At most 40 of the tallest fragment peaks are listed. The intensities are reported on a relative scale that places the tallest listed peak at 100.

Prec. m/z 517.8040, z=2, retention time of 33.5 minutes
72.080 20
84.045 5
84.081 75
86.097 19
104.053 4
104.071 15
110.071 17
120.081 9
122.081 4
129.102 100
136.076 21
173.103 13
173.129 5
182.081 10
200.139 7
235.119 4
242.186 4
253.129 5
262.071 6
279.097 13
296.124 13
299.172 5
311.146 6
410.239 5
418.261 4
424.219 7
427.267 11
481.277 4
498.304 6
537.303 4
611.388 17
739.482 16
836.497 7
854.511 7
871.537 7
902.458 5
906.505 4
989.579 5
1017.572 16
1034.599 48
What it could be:
  KANLALKNY (confident)
Modified residues: none; Chemical formula: C47H79N13O13; Precursor mass error: +1.4 ppm; Backbone bonds with an ion: 7 of 8; Protein match: Tetratricopeptide repeat protein 12 (TTC12, Q9H892); Organism: Homo sapiens; Precursor neutral mass: 1033.593 Da; Stretches of unproven order: N3-L4
Fragment annotation: [(84.081, "Imm-K-NH3"), (86.097, "Imm-L/I"), (136.076, "Imm-Y"), (182.081, "y1"), (200.139, "b2"), (279.097, "y2-NH3"), (296.124, "y2"), (299.172, "internal ANL"), (410.239, "b4-NH3"), (418.261, "b8-H2O^2+"), (424.219, "y3"), (427.267, "b4"), (481.277, "b5-NH3"), (498.304, "b5"), (537.303, "y4"), (611.388, "b6"), (739.482, "b7"), (836.497, "b8-NH3"), (906.505, "y8"), (1034.599, "prec")]

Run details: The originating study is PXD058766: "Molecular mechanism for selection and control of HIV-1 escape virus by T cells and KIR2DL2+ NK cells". The study covers Homo sapiens and Human immunodeficiency virus 1. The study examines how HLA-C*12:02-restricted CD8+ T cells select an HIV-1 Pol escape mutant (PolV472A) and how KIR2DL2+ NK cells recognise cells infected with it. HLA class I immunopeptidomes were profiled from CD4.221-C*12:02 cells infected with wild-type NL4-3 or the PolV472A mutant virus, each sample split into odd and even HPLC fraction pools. Enzyme: none (no digestion step). Mass spectrometer: Q Exactive HF.